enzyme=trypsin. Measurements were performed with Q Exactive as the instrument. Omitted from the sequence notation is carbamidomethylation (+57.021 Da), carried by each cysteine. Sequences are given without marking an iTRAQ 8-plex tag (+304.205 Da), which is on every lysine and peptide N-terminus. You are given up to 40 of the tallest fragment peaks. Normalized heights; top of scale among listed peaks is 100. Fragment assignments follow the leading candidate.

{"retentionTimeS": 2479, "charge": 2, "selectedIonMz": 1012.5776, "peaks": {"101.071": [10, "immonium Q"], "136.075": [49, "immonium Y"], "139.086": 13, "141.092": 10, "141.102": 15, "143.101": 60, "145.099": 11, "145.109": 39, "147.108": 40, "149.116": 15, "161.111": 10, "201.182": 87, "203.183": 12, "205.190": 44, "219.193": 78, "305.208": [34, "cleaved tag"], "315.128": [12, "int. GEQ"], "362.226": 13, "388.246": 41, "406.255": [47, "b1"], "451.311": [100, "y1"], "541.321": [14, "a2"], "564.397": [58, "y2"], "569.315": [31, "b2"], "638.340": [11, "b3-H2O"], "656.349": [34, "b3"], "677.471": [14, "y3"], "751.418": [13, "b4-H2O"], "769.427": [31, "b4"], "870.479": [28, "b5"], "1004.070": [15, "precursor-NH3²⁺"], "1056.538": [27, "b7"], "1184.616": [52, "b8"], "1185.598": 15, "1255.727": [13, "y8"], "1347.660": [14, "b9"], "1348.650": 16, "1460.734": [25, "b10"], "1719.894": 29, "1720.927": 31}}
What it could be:
* TYSLTGEQYILK (99%)
Modified residues: only the fixed ones
Elemental formula: C79[13C]14H150N20[15N]2O27
Monoisotopic mass: 2023.1451 Da
Error: -2.2 ppm
Matched intensity: 52%
Backbone bonds with an ion: 10 of 11
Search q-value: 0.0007
Order not fixed by the main ion series: G6-E7